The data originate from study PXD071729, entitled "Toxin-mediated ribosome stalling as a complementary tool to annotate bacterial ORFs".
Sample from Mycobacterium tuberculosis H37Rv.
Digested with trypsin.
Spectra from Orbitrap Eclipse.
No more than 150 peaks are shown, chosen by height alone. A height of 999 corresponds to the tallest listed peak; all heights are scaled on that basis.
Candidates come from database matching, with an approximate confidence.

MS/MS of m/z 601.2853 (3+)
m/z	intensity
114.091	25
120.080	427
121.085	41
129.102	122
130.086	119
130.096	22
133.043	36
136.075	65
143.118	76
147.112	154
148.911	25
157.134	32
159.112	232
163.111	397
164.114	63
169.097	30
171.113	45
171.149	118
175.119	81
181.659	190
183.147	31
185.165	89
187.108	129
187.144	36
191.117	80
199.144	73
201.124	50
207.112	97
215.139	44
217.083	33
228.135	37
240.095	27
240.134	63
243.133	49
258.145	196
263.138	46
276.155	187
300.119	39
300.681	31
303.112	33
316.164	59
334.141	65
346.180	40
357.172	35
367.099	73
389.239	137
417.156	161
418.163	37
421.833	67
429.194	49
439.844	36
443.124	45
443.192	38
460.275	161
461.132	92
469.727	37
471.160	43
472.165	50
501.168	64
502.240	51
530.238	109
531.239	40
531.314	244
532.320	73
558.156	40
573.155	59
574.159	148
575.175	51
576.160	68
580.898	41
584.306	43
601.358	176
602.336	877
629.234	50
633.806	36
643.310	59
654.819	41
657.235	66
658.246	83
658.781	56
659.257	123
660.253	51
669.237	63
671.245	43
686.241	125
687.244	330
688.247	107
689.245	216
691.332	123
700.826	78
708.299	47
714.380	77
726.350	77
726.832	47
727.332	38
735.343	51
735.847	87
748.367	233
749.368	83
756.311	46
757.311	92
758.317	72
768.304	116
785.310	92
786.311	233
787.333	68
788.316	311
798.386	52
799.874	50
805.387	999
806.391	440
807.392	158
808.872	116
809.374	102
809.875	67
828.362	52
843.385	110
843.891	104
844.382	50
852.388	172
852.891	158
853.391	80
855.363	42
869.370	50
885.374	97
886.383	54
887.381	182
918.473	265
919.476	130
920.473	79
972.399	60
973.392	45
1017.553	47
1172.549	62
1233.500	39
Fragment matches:
ion	m/z
y1 +K	147.112
y2 +E	276.155
y3 +I	389.239
y4 +A	460.275
y5 +A	531.314
y6 +C[+57.0215]	691.332
y6++	346.180
y7 +G	748.367
y8 +G	805.387
y9 +L	918.473
y10 +V	1017.553
b2 +VS	187.108
b5 +FAD[+52.9115]	573.155
b6 +L	686.241
b7 +V	785.310
y1-H2O	129.102
y1-NH3	130.086
y2-H2O	258.145
y15-NH3++	799.874
y16-NH3++	843.385
b2-H2O	169.097
b3-H2O	316.164
a2	159.112
a7	757.311
int(LGG)	228.135
int(C[+57.0215]AA)	303.112
imm F	120.080
imm C(cam)	133.043
imm F iso1	121.085
y5 iso1	532.320
y7 iso1	749.368
a7 iso1	758.317
y8 iso1	806.391
y8 iso2	807.392
y16-NH3++ iso1	843.891
y9 iso1	919.476
y9 iso2	920.473
Suggested sequence: VSFADLVVLGGC[+57.0215]AAIEK and an iron(III) ion in place of three protons (+52.911 Da), position not fixed by the fragments
Reliability: strong, 90%
Also possible: n/a
Protein: Catalase-peroxidase (katG, P9WIE5) | Position in protein: 538-554 | Protein's organism: Mycobacterium tuberculosis